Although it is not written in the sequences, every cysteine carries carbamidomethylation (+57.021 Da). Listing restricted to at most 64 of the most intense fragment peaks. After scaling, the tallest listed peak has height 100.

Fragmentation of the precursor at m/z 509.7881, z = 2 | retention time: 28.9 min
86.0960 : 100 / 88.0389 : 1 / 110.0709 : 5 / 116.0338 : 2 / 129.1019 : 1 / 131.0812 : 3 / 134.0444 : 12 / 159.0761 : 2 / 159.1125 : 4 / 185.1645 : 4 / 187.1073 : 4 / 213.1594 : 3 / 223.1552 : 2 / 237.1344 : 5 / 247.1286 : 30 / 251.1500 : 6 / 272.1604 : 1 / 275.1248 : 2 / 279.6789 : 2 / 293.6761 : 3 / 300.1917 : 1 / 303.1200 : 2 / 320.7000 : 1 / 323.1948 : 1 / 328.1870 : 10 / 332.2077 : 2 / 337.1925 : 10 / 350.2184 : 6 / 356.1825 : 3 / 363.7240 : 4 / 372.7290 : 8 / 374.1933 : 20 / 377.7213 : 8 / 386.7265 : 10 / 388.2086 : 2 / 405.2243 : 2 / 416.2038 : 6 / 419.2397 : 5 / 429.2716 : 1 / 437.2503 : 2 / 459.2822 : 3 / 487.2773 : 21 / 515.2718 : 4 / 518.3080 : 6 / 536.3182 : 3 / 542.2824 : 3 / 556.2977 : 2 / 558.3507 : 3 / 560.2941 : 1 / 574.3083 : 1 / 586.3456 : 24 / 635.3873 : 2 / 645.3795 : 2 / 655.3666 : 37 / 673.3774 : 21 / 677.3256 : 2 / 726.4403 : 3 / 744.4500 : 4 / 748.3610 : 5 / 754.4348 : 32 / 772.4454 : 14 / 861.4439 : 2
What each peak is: y1+ +D at 134.0444 | y2+ +I at 247.1286 | y6+ at 645.3795 | b2+ +VH at 237.1344 | b3+ +H at 374.1933 | b4+ +L at 487.2773 | b5+ +V at 586.3456 | b5++ at 293.6761 | b6+ +S at 673.3774 | b6++ at 337.1925 | b7+ +V at 772.4454 | b7++ at 386.7265 | y1-H2O+ at 116.0338 | y3-H2O+ at 328.1870 | b3-H2O+ at 356.1825 | b6-H2O+ at 655.3666 | b7-H2O+ at 754.4348 | b7-H2O++ at 377.7213 | a4+ at 459.2822 | a5+ at 558.3507 | a7+ at 744.4500 | internal VS-CO at 159.1125 | internal LV-CO at 185.1645 | internal VS at 187.1073 | internal LV at 213.1594 | internal HL-CO at 223.1552 | internal HL at 251.1500 | internal HH at 275.1248 | internal LVS at 300.1917 | internal HLV at 350.2184 | internal HHL at 388.2086 | internal HLVS at 437.2503 | Imm-L/I at 86.0960 | Imm-D at 88.0389 | Imm-H at 110.0709
Candidate: VHHLVSVID
Match probability: 0.99
Alternatives: none close
PTMs: none
Elemental formula: C46H75N13O13
Calculated monoisotopic mass: 1017.5607 Da
Mass error: +0.9 ppm
Cleavages seen: 7 of 8
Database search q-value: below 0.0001
Source protein: Large ribosomal subunit protein uL30 (rpmD, A0A0H5B878)
Location: 50-58
Species: Prevotella intermedia
Probable co-eluting peptide: SAIANWETK (2+), giving b2+ at 159.0761 | b3+ at 272.1604 | y5+ at 677.3256 | y6+ at 748.3610 | y7+ at 861.4439

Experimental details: Taxonomy: Prevotella intermedia ATCC 25611 = DSM 20706. The sample: strain: ATCC 25611. The peptides result from digestion with trypsin. The measurements were made on Orbitrap Fusion Lumos.